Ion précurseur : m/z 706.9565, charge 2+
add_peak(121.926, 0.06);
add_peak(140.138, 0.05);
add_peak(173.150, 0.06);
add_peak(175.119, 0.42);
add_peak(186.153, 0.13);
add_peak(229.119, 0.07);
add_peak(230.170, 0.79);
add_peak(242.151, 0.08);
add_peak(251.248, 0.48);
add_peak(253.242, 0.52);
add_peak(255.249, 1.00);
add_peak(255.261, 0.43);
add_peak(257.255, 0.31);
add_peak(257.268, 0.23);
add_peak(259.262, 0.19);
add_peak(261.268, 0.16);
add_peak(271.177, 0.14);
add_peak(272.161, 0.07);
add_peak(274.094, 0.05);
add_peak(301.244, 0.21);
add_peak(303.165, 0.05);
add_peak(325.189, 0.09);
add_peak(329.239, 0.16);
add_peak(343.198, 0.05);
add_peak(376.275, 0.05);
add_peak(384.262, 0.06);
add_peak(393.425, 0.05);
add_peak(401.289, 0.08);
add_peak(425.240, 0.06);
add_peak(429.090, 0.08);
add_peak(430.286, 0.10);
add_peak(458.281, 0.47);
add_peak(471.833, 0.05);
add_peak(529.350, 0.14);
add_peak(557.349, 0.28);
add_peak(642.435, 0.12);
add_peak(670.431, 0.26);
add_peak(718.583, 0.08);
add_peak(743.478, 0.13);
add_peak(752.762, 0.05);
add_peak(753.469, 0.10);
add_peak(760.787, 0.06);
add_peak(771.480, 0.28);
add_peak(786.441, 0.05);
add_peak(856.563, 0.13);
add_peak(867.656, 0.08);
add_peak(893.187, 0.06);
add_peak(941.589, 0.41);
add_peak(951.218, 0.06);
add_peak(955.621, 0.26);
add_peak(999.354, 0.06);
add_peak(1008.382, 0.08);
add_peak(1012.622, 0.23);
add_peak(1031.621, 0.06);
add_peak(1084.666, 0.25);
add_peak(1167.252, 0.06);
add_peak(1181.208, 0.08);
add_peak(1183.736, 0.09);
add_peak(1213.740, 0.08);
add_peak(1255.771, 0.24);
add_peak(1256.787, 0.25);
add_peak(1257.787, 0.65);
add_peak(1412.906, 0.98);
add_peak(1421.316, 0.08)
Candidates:
#1 (+229.16)-VEVLTLGAIIR	99%
PTMs: a TMT 6/10/11-plex tag on the N-terminus; Formula: C62[13C]4H118N15[15N]O17; Calculated mass: 1411.8965 Da; Precursor error: +1.3 ppm; Share of listed intensity explained: 49%; Cleavages seen: 9 of 10; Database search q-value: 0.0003; Precursor neutral mass: 1411.898 Da; Order not shown by the fragments: none
Annotated peaks:
175.119: y1
401.289: y3
529.350: y5
642.435: y6
743.478: y7
856.563: y8
955.621: y9
1084.666: y10
329.239: b1
458.281: b2
557.349: b3
670.431: b4
771.480: b5
941.589: b7
1012.622: b8
271.177: y2-17
384.262: y3-17
753.469: b5-18
301.244: a1
430.286: a2
1412.906: precursor
242.151: int LGA
272.161: int TLG
343.198: int TLGA
230.170: whole tag

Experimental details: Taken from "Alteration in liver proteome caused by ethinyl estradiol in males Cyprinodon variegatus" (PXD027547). The sample was sourced from Cyprinodon variegatus. Experimental condition: run type: fraction series; material: liver; sex: male; TMT mix: 5 ethinyl estradiol 100 ng/L pools and 5 solvent control (DMSO) pools; time: 7 days exposure. Cleavage enzyme: trypsin. These spectra were measured on LTQ Orbitrap Elite.